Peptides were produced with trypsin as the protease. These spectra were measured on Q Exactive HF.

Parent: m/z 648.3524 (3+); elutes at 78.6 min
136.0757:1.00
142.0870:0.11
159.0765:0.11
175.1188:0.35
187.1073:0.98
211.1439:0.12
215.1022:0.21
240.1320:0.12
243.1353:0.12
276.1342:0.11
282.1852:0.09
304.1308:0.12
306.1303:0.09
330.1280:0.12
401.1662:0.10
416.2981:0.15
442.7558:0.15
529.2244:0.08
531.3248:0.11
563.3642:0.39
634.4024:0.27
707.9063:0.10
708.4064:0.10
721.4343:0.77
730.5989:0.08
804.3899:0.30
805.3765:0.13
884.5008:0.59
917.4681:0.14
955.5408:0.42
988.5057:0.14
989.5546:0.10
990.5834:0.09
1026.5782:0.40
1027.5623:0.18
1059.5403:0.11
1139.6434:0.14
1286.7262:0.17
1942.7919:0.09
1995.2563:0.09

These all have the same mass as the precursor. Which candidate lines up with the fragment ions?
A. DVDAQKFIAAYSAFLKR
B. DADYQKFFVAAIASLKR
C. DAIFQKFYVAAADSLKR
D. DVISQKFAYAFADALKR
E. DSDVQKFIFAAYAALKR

A. Matching the b and y ions to the spectrum gives 21 for A, 2 for B, 2 for C, 3 for D and 3 for E.

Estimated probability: 99%
Labelled peaks:
  175.1188 y1
  416.2981 y3
  563.3642 y4
  282.1852 y4^2
  634.4024 y5
  721.4343 y6
  884.5008 y7
  442.7558 y7^2
  955.5408 y8
  1026.5782 y9
  1139.6434 y10
  1286.7262 y11
  707.9063 y12^2
  215.1022 b2
  330.1280 b3
  401.1662 b4
  529.2244 b5
  804.3899 b7
  917.4681 b8
  988.5057 b9
  1059.5403 b10
  187.1073 a2
  159.0765 internal SA
  136.0757 immonium Y
  708.4064 y12^2 isotope